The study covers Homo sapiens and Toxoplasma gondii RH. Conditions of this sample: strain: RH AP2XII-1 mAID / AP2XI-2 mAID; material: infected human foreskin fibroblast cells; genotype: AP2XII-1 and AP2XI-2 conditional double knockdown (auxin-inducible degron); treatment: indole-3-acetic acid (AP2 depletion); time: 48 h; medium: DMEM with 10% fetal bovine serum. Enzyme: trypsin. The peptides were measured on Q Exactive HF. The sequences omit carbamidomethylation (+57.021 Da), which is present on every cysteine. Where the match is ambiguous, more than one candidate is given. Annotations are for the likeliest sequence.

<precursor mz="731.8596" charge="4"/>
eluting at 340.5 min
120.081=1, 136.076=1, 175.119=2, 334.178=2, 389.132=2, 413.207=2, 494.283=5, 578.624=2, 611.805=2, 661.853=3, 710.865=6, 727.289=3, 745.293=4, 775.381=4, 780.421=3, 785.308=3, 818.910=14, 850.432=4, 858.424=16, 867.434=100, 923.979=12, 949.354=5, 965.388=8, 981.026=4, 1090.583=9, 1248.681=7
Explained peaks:
y1 +R: 175.12
y3 +YR: 494.28
y9++: 611.81
y11++ +VV: 710.87
y12++ +E: 775.38
y13++ +S: 818.91
y14++ +P: 867.43
y14+++: 578.62
y15++ +I: 923.98
b4: 389.13
b7 +ENI: 745.29
b9 +GY: 965.39
y14-H2O++: 858.42
b7-H2O: 727.29
b8-NH3: 785.31
int(IGY): 334.18
int(PSEV): 413.21
Imm-F: 120.08
Imm-Y: 136.08
Likeliest peptide: DGDTENIGYIIPSEVVSHFLEDYRR (90%)
PTMs: none | Elemental formula: C129H194N34O44 | Theoretical neutral mass: 2923.3988 Da | Backbone bonds with an ion: 11 of 24 | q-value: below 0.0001 | Taxon: Toxoplasma gondii